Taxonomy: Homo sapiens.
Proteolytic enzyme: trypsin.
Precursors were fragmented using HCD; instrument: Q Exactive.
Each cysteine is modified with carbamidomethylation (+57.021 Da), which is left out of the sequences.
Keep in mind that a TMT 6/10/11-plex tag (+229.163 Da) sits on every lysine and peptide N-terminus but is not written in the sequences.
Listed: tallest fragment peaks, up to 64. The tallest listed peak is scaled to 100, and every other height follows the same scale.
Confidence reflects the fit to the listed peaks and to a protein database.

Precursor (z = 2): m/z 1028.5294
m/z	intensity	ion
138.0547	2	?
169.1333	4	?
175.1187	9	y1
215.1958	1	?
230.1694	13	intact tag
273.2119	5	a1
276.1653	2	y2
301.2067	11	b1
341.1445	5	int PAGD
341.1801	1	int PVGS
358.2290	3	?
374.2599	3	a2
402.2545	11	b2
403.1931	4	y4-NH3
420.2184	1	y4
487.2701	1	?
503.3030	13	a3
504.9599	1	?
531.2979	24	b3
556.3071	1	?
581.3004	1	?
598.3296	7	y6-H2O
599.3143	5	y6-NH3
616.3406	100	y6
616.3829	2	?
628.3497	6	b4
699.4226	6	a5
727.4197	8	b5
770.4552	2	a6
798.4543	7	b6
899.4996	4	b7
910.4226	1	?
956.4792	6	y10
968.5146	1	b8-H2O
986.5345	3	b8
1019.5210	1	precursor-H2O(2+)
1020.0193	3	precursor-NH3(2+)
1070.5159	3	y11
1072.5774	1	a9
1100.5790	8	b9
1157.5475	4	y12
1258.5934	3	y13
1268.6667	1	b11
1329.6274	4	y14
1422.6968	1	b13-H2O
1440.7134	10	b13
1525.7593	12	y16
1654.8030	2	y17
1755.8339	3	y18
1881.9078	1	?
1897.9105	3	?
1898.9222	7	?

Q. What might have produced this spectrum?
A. ATEPVATSNPAGDPVGSTR (high)

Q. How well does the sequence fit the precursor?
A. Using the theoretical m/z of 1028.5291, one obtains an error of +0.3 ppm.